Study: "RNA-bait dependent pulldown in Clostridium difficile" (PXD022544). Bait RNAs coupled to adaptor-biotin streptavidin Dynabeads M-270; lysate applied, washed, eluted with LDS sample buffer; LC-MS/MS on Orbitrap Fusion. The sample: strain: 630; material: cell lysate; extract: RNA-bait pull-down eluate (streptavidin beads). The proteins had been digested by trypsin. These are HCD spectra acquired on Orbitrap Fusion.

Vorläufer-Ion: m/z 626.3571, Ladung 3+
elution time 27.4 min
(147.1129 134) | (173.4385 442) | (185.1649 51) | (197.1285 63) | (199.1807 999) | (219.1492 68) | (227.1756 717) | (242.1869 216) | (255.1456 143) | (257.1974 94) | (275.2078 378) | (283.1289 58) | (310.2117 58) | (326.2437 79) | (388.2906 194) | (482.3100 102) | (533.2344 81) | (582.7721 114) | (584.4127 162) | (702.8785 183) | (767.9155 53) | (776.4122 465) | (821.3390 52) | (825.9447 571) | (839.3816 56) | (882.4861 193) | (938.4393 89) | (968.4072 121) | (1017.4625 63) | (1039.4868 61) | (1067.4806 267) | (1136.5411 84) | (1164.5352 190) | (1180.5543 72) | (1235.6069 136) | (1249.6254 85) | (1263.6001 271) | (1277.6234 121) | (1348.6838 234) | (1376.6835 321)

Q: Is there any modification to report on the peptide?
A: None.

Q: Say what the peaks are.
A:
mz,ion
147.1129,y1 +K
275.2078,y2 +K
388.2906,y3 +I
584.4127,y5 +PV
702.8785,y12++
776.4122,y13++ +F
825.9447,y14++ +V
882.4861,y15++ +L
227.1756,b2 +IL
326.2437,b3 +V
257.1974,y2-H2O
199.1807,a2
197.1285,int PV
242.1869,int IK
310.2117,int PVI

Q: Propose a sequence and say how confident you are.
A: ILVFGARDYEEPVIKK (very high)

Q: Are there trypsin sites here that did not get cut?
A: Missed sites: 2, after R7 and K15.

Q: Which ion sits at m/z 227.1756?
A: mz=227.1756; ion=b2; description=the first 2 residues (IL), charge 1+